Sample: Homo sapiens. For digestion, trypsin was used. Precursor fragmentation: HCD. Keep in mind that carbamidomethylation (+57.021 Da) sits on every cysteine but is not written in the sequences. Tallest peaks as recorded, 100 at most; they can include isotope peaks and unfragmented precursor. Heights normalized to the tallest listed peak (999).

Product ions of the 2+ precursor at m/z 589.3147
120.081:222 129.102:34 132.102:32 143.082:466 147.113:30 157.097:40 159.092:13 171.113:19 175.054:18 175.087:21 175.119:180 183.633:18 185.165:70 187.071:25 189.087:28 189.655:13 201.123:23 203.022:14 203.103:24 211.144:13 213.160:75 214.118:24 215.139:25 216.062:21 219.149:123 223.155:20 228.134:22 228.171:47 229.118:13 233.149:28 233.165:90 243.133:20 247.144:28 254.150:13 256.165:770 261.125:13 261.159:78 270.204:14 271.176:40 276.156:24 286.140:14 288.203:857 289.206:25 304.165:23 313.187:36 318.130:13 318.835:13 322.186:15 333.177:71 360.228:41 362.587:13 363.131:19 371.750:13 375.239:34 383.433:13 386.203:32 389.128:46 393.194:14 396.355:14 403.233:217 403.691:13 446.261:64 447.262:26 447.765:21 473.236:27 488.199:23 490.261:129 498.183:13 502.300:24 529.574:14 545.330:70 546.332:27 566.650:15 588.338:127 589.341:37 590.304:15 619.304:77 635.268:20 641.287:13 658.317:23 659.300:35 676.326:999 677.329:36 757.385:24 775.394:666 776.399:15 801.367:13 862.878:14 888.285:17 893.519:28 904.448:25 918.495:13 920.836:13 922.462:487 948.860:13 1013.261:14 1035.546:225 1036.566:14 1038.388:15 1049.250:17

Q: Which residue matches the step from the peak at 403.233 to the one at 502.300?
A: It works out to 99.067, which fits valine (V) (residue mass 99.068).

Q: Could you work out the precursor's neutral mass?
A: The calculation (m/z − 1.00728) × 2 returns 1176.615 Da.

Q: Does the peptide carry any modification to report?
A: Yes. Modification(s): carbamylation on the N-terminus.

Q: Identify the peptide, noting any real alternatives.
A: (carb)-VLFVGESDIR
Certainty: 99%
Other candidates: none

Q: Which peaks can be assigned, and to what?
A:
* 120.081 = F immonium
* 129.102 = int(VG-CO)
* 143.082 = b1
* 157.097 = int(VG)
* 175.119 = y1
* 187.071 = int(GE)
* 201.123 = int(DI-CO)
* 219.149 = int(FV-CO)
* 228.171 = a2
* 229.118 = int(DI)
* 233.165 = int(LF-CO)
* 247.144 = int(FV)
* 256.165 = b2
* 261.159 = int(LF)
* 271.176 = y2-NH3
* 286.140 = int(VGE)
* 288.203 = y2
* 289.206 = y2 isotope
* 304.165 = int(FVG)
* 360.228 = int(LFV)
* 375.239 = a3
* 386.203 = y3-NH3
* 389.128 = int(GESD)
* 403.233 = b3
* 473.236 = y4-NH3
* 490.261 = y4
* 502.300 = b4
* 619.304 = y5
* 658.317 = y6-H2O
* 659.300 = y6-NH3
* 676.326 = y6
* 677.329 = y6 isotope
* 757.385 = b7-H2O
* 775.394 = b7
* 776.399 = b7 isotope
* 904.448 = y8-H2O
* 922.462 = y8
* 1035.546 = y9